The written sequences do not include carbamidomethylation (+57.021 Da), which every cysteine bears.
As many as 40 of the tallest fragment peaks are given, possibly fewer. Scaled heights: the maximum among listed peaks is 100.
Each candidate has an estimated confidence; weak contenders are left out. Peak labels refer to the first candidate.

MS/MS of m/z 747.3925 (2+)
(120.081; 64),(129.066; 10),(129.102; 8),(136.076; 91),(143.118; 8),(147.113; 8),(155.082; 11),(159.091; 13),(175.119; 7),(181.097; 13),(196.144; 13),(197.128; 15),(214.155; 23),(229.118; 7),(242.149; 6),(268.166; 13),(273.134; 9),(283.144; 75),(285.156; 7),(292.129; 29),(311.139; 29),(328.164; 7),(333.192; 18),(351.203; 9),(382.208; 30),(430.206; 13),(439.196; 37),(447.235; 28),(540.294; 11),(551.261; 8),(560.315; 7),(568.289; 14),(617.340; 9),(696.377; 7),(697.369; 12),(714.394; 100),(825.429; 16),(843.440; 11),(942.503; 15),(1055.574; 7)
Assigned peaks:
y1 +K: 147.113
y2 +W: 333.192
y3 +N: 447.235
y4 +L: 560.315
y5 +G: 617.340
y6 +P: 714.394
y7 +E: 843.440
y8 +V: 942.503
b2 +FY: 311.139
b3 +Q: 439.196
y1-H2O: 129.102
y3-NH3: 430.206
y6-NH3: 697.369
y7-H2O: 825.429
a2: 283.144
internal-PG: 155.082
internal-QI-CO: 214.155
internal-VE: 229.118
internal-QI: 242.149
internal-PGL: 268.166
internal-GLN: 285.156
internal-YQ: 292.129
internal-PGLN: 382.208
internal-PGLNW: 568.289
imm. F: 120.081
imm. Y: 136.076
imm. W: 159.091
Top candidate: FYQIVEPGLNWK
Estimated confidence: 99%
Mods: none | Molecular formula: C73H104N16O18 | Calculated monoisotopic mass: 1492.7715 Da | Intensity explained: 85% | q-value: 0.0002 | Source protein: Protein HflK (hflK, B4F268) | Location: 116-127 | Stretches of unproven order: F1-Y2

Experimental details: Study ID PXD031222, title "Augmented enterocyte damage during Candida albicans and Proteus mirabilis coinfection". The study's record names Candida albicans and Proteus mirabilis HI4320. Sample conditions: strain: HI4320; medium: KBM cell culture medium; treatment: none (unconditioned medium); time: 5 h. The sample was digested using trypsin. The data come from Q Exactive HF.